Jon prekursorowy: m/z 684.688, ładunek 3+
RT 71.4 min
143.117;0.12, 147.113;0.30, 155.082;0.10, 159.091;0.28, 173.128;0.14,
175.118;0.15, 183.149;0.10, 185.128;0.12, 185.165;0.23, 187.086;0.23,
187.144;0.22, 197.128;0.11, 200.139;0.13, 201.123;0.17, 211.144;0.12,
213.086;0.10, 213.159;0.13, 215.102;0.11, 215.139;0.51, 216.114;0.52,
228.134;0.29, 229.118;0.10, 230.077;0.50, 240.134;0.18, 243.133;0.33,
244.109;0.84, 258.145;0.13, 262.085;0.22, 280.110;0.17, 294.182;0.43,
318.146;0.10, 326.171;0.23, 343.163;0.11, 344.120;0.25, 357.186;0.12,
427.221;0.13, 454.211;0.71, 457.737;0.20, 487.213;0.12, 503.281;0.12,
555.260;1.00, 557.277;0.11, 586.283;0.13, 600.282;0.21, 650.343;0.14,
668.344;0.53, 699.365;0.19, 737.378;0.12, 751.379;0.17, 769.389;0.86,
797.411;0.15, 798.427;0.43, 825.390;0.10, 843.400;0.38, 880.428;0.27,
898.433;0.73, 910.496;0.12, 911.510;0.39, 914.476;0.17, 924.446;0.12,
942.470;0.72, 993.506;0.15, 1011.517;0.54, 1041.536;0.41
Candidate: GWLNEKDVVLETLTC(+57.02)FK (firm, 99%)
Modified residues: carbamidomethylation on C15; Elemental formula: C93H146N22O28S; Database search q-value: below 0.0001; Taxon: Phaeodactylum tricornutum; Observed mass: 2051.042 Da
Fragment annotation: 147.113 = y1, 294.182 = y2, 454.211 = y3, 555.260 = y4, 668.344 = y5, 769.389 = y6, 898.433 = y7, 1011.517 = y8, 244.109 = b2, 600.282 = b5, 843.400 = b7, 942.470 = b8, 1041.536 = b9, 751.379 = y6-18, 880.428 = y7-18, 993.506 = y8-18, 825.390 = b7-18, 216.114 = a2, 914.476 = a8, 185.165 = internal VL-28, 187.144 = internal TL-28, 197.128 = internal TL-18, 200.139 = internal LN-28, 213.159 = internal VL, 215.102 = internal DV, 215.139 = internal TL, 228.134 = internal LN, 240.134 = internal EK-18, 243.133 = internal LE, 258.145 = internal EK, 262.085 = internal TC(+57.02), 487.213 = internal NEKD, 159.091 = Imm-W

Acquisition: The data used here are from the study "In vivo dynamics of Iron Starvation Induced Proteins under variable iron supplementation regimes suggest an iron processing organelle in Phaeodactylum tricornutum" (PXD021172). The sample is from Phaeodactylum tricornutum. Sample conditions: material: cells. Digested with trypsin. For these measurements the instrument was Q Exactive Plus.